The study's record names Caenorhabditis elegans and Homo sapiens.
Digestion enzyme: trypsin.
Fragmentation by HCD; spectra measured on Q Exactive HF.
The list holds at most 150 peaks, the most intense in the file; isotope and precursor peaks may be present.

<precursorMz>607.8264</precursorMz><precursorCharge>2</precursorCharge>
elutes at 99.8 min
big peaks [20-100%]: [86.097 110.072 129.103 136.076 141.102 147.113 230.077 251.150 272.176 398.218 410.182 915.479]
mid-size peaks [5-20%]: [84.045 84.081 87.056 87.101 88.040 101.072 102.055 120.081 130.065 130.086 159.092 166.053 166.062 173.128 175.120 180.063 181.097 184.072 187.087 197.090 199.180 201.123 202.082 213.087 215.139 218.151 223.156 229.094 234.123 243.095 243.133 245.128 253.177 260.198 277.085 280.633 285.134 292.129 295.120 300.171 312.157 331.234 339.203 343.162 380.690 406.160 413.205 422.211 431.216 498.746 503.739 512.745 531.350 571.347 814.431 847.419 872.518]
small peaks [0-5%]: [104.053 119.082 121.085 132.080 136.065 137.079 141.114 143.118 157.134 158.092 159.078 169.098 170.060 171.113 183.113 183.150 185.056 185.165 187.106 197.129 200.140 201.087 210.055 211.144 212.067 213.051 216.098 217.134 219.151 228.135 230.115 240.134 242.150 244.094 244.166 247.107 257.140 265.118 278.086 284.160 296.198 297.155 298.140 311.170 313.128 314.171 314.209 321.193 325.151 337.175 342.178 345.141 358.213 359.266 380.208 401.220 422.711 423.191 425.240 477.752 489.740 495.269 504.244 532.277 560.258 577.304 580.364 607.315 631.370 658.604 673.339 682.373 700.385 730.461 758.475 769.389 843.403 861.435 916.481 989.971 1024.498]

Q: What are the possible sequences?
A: LWTNEPDVLK (very strong)

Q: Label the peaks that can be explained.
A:
* 84.045 = E-H2O immonium
* 84.081 = K-NH3 immonium
* 86.097 = L/I immonium
* 87.056 = N immonium
* 87.101 = L/I immonium M+1
* 88.040 = D immonium
* 102.055 = E immonium
* 129.103 = y(1)-H2O
* 130.086 = y(1)-NH3
* 147.113 = y(1)
* 159.092 = W immonium
* 260.198 = y(2)
* 272.176 = a(2)
* 300.171 = b(2)
* 312.157 = internal-PDV
* 345.141 = internal-TNE
* 359.266 = y(3)
* 401.220 = b(3)
* 425.240 = internal-PDVL
* 571.347 = y(5)
* 682.373 = y(6)-H2O
* 700.385 = y(6)
* 814.431 = y(7)
* 915.479 = y(8)
* 916.481 = y(8) M+1
Looks chimeric with: NDINNISLLAK (2+), giving y(2) 218.151, b(2) 230.077, y(3) 331.234, b(3) 343.162, y(5) 531.350, y(7) 758.475, y(8) 872.518